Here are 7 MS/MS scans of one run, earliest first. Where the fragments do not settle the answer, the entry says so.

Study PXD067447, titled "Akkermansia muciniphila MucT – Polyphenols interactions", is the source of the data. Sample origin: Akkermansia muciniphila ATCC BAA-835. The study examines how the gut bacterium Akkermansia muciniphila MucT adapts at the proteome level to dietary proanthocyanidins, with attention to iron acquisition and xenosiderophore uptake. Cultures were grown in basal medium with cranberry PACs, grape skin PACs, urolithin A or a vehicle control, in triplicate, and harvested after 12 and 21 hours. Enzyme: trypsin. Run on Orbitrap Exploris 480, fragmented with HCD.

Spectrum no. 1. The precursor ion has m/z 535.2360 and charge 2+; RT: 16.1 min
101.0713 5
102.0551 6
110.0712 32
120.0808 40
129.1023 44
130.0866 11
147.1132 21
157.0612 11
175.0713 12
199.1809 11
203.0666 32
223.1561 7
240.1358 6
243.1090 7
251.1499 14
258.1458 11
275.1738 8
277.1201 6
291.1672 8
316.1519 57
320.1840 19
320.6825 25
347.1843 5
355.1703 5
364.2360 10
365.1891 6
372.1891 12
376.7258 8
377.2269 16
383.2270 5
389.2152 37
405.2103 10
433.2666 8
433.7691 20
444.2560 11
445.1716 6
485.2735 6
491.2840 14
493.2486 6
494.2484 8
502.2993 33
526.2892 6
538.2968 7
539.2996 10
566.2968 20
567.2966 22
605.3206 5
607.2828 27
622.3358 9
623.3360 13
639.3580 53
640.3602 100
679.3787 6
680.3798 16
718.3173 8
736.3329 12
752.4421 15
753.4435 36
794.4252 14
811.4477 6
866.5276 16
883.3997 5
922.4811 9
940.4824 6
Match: EGFEAMNSGK, probability 0.90
Matched intensity: 19%
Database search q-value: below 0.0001
Measured neutral mass: 1068.457 Da
Labelled peaks: y1 147.1132; y3 291.1672; y4 405.2103; y6 607.2828; y7 736.3329; y8 883.3997; y1-H2O 129.1023; y1-NH3 130.0866; y7-H2O 718.3173; b4-H2O 445.1716; a1 102.0551; Imm-F 120.0808
Probably co-isolated: SDLIHINQK, 2+, precursor 534.30. Ions: b2 203.0666; y2 275.1738; b3 316.1519; y3 389.2152; y4 502.2993; b5 566.2968; y5 639.3580; b6 679.3787; y6 752.4421

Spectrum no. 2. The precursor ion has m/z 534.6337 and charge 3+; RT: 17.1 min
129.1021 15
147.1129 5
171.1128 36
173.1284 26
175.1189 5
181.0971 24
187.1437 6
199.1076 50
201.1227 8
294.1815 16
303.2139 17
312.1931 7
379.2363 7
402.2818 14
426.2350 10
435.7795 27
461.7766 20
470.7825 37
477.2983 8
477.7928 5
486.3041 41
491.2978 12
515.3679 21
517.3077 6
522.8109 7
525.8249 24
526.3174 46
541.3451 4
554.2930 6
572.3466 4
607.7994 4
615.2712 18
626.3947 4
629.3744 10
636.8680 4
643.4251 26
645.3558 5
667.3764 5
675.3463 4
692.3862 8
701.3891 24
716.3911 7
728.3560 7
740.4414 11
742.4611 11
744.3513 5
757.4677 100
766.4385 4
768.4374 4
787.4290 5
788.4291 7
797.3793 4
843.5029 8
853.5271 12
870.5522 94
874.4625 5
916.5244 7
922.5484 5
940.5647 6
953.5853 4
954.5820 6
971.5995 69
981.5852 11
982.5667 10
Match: TVEEVKKLNDSLAR, probability 0.90
Matched intensity: 10%
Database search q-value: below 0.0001
Measured neutral mass: 1600.879 Da
Labelled peaks: y1 175.1189; y6 675.3463; y7 788.4291; y8 916.5244; y9^2+ 522.8109; y10^2+ 572.3466; y11^2+ 636.8680; y12^2+ 701.3891; b2 201.1227; y12-H2O^2+ 692.3862; a2 173.1284
Probably co-isolated: PTINQLVRK, 2+, precursor 534.83. Ions: y1 147.1129; b2 199.1076; y2 303.2139; b3 312.1931; y3 402.2818; b4 426.2350; y4 515.3679; b5 554.2930; y5 643.4251; b6 667.3764; y6 757.4677; y7 870.5522; b8 922.5484; y8 971.5995

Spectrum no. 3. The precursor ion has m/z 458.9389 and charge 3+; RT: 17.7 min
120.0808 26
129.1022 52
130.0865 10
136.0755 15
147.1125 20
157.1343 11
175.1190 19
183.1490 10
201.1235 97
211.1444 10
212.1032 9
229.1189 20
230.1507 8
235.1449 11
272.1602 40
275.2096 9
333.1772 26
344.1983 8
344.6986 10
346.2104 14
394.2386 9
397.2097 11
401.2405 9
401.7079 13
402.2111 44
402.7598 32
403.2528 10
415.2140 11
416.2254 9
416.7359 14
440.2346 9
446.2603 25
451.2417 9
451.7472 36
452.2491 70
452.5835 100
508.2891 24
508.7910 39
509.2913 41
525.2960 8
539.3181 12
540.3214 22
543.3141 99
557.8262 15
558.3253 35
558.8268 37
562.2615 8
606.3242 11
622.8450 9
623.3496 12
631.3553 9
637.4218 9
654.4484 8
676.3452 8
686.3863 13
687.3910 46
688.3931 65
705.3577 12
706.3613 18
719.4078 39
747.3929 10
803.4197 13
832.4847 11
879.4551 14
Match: LKKDYALPLGEK, probability 0.99
Matched intensity: 26%
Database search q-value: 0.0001
Measured neutral mass: 1373.795 Da
Labelled peaks: y1 147.1125; y3 333.1772; y4 446.2603; y5 543.3141; y5^2+ 272.1602; y11^2+ 631.3553; b6 719.4078; b7 832.4847; y1-H2O 129.1022; y1-NH3 130.0865; y11-NH3^2+ 622.8450; int. PLGE 397.2097; Imm-Y 136.0755; y11-NH3^2+ M+1 623.3496

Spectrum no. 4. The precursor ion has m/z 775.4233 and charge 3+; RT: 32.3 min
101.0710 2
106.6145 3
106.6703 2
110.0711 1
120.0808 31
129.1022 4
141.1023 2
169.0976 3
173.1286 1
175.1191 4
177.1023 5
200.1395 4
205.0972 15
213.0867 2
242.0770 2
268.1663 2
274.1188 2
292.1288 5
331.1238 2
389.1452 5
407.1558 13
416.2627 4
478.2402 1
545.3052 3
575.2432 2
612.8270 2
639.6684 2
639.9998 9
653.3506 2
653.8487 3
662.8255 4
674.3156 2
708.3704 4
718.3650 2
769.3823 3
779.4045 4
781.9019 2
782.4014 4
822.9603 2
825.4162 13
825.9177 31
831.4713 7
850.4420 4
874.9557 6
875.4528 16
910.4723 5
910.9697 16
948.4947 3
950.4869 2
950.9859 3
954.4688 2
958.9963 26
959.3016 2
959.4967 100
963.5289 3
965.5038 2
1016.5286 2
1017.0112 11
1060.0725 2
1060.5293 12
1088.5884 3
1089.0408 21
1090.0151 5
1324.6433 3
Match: GLQMHIGSQLTQAKPFLEAVR, probability 0.60
Measured neutral mass: 2323.248 Da
Labelled peaks: y1 175.1191; y7 831.4713; y15^2+ 822.9603; Imm-Q 101.0710; Imm-H 110.0711; Imm-F 120.0808
Probably co-isolated: FGSDPAVSQERADIAAYEAAVR, 3+, precursor 775.05. Ions: b2 205.0972; b3 292.1288; b4 407.1558; y4 416.2627; y5 545.3052; b6 575.2432; b7 674.3156; y6 708.3704; y7 779.4045; y8 850.4420; y9 963.5289

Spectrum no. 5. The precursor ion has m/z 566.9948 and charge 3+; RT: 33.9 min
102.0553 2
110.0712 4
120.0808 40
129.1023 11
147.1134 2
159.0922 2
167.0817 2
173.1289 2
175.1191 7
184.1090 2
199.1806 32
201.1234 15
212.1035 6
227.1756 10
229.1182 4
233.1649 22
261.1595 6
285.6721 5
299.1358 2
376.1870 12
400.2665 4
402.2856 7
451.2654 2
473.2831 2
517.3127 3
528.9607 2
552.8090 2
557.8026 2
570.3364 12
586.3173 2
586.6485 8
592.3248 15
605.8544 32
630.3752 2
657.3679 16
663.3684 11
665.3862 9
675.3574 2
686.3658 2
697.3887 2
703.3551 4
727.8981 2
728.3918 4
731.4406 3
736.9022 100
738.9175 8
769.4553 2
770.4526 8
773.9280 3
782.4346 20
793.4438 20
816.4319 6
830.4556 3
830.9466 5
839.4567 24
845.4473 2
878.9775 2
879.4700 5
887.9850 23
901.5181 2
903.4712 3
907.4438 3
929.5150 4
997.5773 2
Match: IIFDGRNILSPANLR, probability 0.75 / IIFDGRNILSPANIR, probability 0.20
Measured neutral mass: 1697.963 Da
Labelled peaks for the leading candidate: y1 175.1191; y4 473.2831; y5 570.3364; y5^2+ 285.6721; y6 657.3679; y7 770.4526; y9 997.5773; y11^2+ 605.8544; y12^2+ 663.3684; y13^2+ 736.9022; y14^2+ 793.4438; b2 227.1756; b7 816.4319; b8 929.5150; y13-H2O^2+ 727.8981; y13-NH3^2+ 728.3918; b13-H2O^2+ 697.3887; a2 199.1806; int. LS-CO 173.1289; int. LS 201.1234; int. IF-CO 233.1649; int. IF 261.1595; int. IFD 376.1870; Imm-F 120.0808

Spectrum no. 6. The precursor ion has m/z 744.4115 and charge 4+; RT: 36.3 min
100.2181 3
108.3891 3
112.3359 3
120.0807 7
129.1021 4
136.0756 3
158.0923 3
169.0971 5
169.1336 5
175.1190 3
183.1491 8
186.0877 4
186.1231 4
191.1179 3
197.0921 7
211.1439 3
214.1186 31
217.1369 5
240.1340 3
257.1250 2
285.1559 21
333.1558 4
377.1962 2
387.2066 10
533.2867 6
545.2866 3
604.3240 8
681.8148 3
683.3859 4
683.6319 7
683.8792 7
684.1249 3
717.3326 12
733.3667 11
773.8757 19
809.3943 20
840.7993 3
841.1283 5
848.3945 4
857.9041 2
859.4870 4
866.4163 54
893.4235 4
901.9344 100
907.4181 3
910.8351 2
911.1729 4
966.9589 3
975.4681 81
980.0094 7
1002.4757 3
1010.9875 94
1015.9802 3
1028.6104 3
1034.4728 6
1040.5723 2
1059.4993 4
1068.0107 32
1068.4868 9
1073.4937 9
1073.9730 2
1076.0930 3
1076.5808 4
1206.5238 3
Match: LMPIGAQLAAQYPKQGPEFYKQLALAK, probability 0.60
Measured neutral mass: 2973.617 Da
Labelled peaks: y15^2+ 859.4870; y18^2+ 1040.5723; y19^2+ 1076.0930; y23^3+ 840.7993; y25^3+ 910.8351; y25^4+ 683.3859; y1-H2O 129.1021; a2 217.1369; Imm-F 120.0807; Imm-Y 136.0756; y25^4+ M+1 683.6319; y25^4+ M+2 683.8792; y25^4+ M+3 684.1249; y23^3+ M+1 841.1283; y25^3+ M+1 911.1729
Probably co-isolated: VNAFANALARGDWDEAGVAMR, 3+, precursor 745.37. Ions: y1 175.1190; b2 214.1186; b3 285.1559; y3 377.1962; y5 533.2867; y6 604.3240; y7 733.3667; y8 848.3945; y9 1034.4728; y11 1206.5238

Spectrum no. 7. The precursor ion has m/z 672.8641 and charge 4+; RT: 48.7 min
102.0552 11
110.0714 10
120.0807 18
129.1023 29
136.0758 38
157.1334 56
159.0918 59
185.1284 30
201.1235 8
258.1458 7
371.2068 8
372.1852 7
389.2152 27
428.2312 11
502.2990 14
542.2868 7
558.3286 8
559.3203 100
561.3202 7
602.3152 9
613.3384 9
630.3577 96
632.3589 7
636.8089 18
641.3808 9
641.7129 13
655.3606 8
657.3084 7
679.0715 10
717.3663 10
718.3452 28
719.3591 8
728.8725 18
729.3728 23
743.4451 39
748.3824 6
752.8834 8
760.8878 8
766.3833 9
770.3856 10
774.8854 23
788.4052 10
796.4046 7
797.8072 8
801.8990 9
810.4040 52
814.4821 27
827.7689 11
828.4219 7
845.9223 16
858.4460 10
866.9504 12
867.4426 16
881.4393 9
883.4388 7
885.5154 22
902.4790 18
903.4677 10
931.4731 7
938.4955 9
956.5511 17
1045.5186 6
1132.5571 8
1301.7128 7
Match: AIWGFNGTERPGAVYLAAALAGLNQK, probability 0.99
Matched intensity: 66%
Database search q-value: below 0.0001
Measured neutral mass: 2687.427 Da
Labelled peaks: y3 389.2152; y4 502.2990; y5 559.3203; y6 630.3577; y7 743.4451; y8 814.4821; y9 885.5154; y10 956.5511; b2 185.1284; b3 371.2068; b4 428.2312; b10 1132.5571; b14^2+ 728.8725; b15^2+ 810.4040; b16^2+ 866.9504; y1-H2O 129.1023; y2-NH3 258.1458; y3-NH3 372.1852; y5-NH3 542.2868; y6-NH3 613.3384; b15-NH3^2+ 801.8990; a2 157.1334; Imm-E 102.0552; Imm-F 120.0807; Imm-Y 136.0758; Imm-W 159.0918; b14^2+ M+1 729.3728